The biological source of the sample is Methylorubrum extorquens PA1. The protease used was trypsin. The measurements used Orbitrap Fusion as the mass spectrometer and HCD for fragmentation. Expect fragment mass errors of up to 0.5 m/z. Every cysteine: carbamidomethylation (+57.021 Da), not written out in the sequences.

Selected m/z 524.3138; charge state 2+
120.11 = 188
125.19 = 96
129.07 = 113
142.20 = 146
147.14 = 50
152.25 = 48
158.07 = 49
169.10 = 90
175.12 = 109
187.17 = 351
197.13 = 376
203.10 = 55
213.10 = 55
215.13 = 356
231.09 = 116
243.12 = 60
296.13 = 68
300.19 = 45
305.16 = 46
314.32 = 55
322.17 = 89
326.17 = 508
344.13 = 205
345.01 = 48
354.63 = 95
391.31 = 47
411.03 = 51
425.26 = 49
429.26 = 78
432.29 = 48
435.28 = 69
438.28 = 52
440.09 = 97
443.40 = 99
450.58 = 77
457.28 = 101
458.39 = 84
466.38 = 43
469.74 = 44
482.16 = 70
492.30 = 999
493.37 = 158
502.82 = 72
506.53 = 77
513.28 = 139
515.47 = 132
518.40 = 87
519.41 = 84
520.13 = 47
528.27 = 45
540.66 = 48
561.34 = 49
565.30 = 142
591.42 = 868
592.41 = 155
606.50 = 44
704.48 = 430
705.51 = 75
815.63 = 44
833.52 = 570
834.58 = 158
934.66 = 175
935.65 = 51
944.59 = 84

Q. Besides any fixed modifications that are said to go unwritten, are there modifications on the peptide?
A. No, none to report.

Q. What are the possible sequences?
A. LTEIVGLFR
Chance of being right: 99%

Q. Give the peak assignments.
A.
492.30,y4
591.42,y5
833.52,y7
326.17,b3-18
704.48,y6
197.13,b2-18
215.13,b2
187.17,a2
344.13,b3
120.11,F immonium
934.66,y8
834.58,y7 M+1
493.37,y4 M+1
592.41,y5 M+1
515.47,parent-18(2+)
175.12,y1
457.28,b4
322.17,y2
429.26,a4
705.51,y6 M+1
435.28,y3
935.65,y8 M+1
158.07,y1-17
305.16,y2-17

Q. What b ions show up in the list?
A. b2, b3 and b4.